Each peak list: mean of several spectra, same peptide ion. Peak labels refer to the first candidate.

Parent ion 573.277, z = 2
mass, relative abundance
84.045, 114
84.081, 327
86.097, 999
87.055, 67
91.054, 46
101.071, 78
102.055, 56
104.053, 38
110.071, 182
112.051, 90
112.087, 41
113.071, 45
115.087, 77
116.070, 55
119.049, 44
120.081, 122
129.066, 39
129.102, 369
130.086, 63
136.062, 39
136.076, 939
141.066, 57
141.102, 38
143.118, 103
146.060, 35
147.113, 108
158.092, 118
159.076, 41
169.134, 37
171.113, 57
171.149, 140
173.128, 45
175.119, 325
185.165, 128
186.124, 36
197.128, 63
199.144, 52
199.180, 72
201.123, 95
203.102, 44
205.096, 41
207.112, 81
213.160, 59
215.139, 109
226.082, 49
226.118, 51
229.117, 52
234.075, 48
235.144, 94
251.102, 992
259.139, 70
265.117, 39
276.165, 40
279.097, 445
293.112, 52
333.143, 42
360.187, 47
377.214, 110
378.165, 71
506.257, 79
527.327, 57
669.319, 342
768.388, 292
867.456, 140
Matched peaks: {"imm. E-H2O": 84.045, "imm. E": 102.055, "imm. R-NH3": 112.087, "imm. Y": 136.076, "y_1-NH3": 158.092, "int. VV-CO": 171.149, "y_1": 175.119, "int. VV": 199.144, "int. TT": 203.102, "a_2": 251.102, "y_2-NH3": 259.139, "int. YE-CO": 265.117, "y_2": 276.165, "b_2": 279.097, "int. YE": 293.112, "y_3-NH3": 360.187, "y_3": 377.214, "b_3": 378.165, "y_4": 506.257, "y_5": 669.319, "y_6": 768.388, "y_7": 867.456}
Proposed peptides: {"N[Deamidated]YVVYETTR": "99%"}
Mods: deamidation on N1 | Intensity explained: 52% | Source protein: Cell division protein DamX (damX, P11557) | Location: 372-380 | Stretches of unproven order: N1-Y2

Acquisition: This one is from Escherichia coli. These are HCD spectra.